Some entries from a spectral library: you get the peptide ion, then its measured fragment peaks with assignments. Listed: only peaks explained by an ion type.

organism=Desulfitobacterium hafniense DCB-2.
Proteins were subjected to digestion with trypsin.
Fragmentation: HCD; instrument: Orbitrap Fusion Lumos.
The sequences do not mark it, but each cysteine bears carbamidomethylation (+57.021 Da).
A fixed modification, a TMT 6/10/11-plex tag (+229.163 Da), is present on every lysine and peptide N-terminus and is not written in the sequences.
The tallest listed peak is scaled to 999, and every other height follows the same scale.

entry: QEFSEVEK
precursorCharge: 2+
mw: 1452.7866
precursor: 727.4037
mz: [120.08,230.17,330.23,358.23,376.28,459.28,487.27,505.32,604.39,634.34,721.38,820.46,822.42,850.42,949.48,1078.53]
abundance: [57,999,79,132,128,39,93,49,41,51,57,46,47,145,39,138]
ann: ["imm. F","intact tag","a1","b1","y1","a2","b2","y2","y3","b3","b4","y5","a5","b5","b6","b7"]
Posterior probability: 0.99

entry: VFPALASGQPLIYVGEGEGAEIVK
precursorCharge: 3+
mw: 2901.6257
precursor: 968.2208
mz: [120.08,230.17,329.24,376.28,475.35,476.31,644.40,757.48,828.52,845.53,915.56,972.57,1031.60,1100.63,1217.66]
abundance: [321,999,244,624,404,184,236,362,547,278,196,209,220,713,327]
ann: ["imm. F","intact tag","b1","y1","y2","b2","b4","b5","b6","y6","b7","b8","y8","b9","y10"]
Posterior probability: 0.99